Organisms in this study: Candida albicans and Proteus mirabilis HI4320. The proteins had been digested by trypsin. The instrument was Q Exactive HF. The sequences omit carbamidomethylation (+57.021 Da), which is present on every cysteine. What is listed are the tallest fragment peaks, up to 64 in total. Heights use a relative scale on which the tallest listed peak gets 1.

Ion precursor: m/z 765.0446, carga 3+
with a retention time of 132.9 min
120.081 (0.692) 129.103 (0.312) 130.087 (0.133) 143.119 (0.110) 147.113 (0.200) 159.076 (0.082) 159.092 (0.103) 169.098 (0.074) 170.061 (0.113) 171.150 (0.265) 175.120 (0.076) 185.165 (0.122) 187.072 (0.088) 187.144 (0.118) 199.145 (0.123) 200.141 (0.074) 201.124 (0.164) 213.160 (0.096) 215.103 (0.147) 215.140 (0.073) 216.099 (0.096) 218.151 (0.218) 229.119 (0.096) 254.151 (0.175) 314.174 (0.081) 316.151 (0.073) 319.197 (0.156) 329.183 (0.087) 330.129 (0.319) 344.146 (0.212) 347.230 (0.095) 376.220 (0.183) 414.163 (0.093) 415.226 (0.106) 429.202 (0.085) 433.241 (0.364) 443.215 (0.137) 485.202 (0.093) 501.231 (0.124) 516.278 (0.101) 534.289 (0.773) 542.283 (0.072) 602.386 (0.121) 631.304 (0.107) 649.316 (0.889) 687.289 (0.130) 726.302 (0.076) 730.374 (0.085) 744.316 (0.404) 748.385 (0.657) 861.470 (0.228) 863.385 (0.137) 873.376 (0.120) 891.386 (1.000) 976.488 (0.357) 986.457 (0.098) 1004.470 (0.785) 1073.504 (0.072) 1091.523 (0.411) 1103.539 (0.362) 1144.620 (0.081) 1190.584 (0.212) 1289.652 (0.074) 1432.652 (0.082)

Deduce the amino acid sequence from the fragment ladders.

From precursor m/z 765.0446 and charge 3+, the neutral mass comes to 2292.112 Da.

Beginning at water plus a proton (19.018), read the y ions from the C-terminus:
y1 147.113: +128.095 = K
y2 218.151: +71.038 = A
y3 319.197: +101.046 = T
y4 376.220: +57.023 = G
y5 433.241: +57.021 = G
y6 534.289: +101.048 = T
y7 649.316: +115.027 = D
y8 748.385: +99.069 = V
y9 861.470: +113.085 = L/I
y10 976.488: +115.018 = D
y11 1091.523: +115.035 = D
y12 1190.584: +99.061 = V
y13 1289.652: +99.068 = V
What is left from the last y ion to MH+: 1003.47 = an open gap

The b-ion series, read from the N-terminus, with a start of 1.007 (one proton):
b2 200.141: +199.134 = a gap (could be A + K, in either order)
b3 329.183: +129.042 = E
b5 501.231: +172.048 = a gap (could be D + G, in either order)
b7 687.289: +186.058 = a gap (could be A + D, or E + G, in either order)
b8 744.316: +57.027 = G
b9 891.386: +147.070 = F
b10 1004.470: +113.084 = L/I
b11 1103.539: +99.069 = V
b? 1432.652: +329.113 = an open gap

Together the steps give {199.134}E{172.048}{186.058}GFLVVDDLVDTGGTAK, with each open stretch written as its mass. I and L are not distinguished.

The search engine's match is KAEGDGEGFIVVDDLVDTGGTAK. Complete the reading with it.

199.134 = KA (calculated 199.132)
172.048 = GD (calculated 172.048)
186.058 = GE (calculated 186.064)
The peptide's calculated mass is 2292.112 Da.

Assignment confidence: near certain
Peaks accounted for: 147.113 [y1] | 218.151 [y2] | 319.197 [y3] | 376.220 [y4] | 433.241 [y5] | 534.289 [y6] | 649.316 [y7] | 748.385 [y8] | 861.470 [y9] | 976.488 [y10] | 1091.523 [y11] | 1190.584 [y12] | 1289.652 [y13] | 200.141 [b2] | 329.183 [b3] | 501.231 [b5] | 687.289 [b7] | 744.316 [b8] | 891.386 [b9] | 1004.470 [b10] | 1103.539 [b11] | 1432.652 [b14] | 129.103 [y1-H2O] | 130.087 [y1-NH3] | 201.124 [y2-NH3] | 415.226 [y5-H2O] | 516.278 [y6-H2O] | 631.304 [y7-H2O] | 730.374 [y8-H2O] | 1073.504 [y11-H2O] | 726.302 [b8-H2O] | 873.376 [b9-H2O] | 986.457 [b10-H2O] | 863.385 [a9] | 159.076 [TG internal] | 171.150 [VV-CO internal] | 185.165 [IV-CO internal] | 187.072 [EG internal] | 199.145 [VV internal] | 213.160 [IV internal] | 215.103 [VD internal] | 216.099 [TGG internal] | 229.119 [DL internal] | 314.174 [VVD internal] | 316.151 [VDT internal] | 330.129 [VDD internal] | 344.146 [DDL internal] | 443.215 [VDDL internal] | 120.081 [imm F]